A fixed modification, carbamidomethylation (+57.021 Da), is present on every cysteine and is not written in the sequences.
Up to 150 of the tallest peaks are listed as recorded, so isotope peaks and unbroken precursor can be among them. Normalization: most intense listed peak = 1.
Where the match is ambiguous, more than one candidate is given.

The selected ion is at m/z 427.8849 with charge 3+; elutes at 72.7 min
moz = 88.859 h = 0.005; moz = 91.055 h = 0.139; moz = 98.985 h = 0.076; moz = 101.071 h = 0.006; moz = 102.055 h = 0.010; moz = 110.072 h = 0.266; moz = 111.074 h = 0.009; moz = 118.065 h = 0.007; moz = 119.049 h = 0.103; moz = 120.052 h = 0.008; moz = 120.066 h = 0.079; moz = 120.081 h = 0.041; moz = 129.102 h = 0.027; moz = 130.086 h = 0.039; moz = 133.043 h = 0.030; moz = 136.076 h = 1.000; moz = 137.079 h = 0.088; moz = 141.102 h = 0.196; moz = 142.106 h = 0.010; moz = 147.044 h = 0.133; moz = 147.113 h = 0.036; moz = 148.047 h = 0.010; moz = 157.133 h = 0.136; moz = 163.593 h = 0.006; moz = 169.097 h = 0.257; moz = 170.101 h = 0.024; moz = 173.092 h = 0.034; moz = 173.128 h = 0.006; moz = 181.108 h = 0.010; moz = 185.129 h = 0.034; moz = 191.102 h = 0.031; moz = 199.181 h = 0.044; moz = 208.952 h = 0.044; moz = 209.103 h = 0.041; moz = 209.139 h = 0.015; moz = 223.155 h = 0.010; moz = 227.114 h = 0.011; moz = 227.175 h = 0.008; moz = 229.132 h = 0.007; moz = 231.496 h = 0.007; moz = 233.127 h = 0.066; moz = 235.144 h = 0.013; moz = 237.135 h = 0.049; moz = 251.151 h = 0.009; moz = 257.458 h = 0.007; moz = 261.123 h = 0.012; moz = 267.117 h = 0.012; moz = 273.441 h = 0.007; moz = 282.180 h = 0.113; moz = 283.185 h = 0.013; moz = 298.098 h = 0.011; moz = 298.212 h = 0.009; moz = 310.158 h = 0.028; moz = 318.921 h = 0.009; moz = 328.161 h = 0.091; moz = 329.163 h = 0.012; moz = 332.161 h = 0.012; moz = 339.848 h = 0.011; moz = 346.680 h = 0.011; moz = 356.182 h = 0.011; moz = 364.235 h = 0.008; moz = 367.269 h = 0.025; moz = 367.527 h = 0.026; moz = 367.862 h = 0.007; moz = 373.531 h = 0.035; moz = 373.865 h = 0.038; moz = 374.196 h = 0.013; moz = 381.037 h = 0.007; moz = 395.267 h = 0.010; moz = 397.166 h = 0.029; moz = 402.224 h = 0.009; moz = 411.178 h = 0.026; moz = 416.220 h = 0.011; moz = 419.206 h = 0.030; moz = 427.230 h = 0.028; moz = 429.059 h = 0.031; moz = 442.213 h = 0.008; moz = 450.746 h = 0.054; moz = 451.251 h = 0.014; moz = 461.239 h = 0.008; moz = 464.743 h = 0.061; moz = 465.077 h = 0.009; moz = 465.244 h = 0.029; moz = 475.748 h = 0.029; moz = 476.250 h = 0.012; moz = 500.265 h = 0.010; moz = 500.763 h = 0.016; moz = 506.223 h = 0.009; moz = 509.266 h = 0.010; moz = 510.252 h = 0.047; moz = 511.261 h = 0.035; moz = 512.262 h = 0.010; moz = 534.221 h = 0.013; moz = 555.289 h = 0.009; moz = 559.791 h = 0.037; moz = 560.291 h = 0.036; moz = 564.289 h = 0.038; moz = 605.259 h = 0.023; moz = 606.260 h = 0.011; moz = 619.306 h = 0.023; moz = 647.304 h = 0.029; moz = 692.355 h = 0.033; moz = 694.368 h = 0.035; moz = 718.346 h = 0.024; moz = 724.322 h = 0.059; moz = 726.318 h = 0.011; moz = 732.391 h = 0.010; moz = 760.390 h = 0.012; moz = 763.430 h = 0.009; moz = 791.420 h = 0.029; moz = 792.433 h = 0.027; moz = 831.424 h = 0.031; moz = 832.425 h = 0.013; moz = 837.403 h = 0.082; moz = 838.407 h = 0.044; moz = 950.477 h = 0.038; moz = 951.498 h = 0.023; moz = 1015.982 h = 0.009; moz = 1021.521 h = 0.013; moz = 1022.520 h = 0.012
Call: YPAIICHVHAT (almost certain)
Theoretical neutral mass: 1280.6336 Da
Error: -0.6 ppm
Share of listed intensity explained: 69%
Ions assigned:
immonium Y	136.076
immonium H	110.072
int PA	169.097
int PA-28	141.102
int AI-28	157.133
int PAI	282.180
y3	328.161
immonium Y M+1	137.079
y7	837.403
y1	120.066
a2	233.127
y6	724.322
int HV	237.135
int ICHV	510.252
y7 M+1	838.407
int II-28	199.181
int HA	209.103
y10^3 M+1	373.865
y8	950.477
y5	564.289
y10^2	559.791
y10^2 M+1	560.291
y9^2	511.261
y10^3	373.531
int AI	185.129
y2-18	173.092
int PAIICH	692.355
y2	191.102
y7^2	419.206
immonium C(cam)	133.043
y8^2	475.748
int CHV	397.166
int ICH	411.178
int PA M+1	170.101
int HV-28	209.139
int PAI M+1	283.185
int HVH	374.196
y9	1021.521
int CHVH	534.221
y3 M+1	329.163
b2	261.123
y8^2 M+1	476.250
y9 M+1	1022.520
b3	332.161
int CH	298.098
y1-18	102.055
int PAII	395.267
int HA-28	181.108
int PA-28 M+1	142.106
int AII	298.212
immonium H M+1	111.074
int II	227.175

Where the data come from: Recorded for this sample: organism: Helicobacter pylori. Peptides were produced with trypsin as the protease.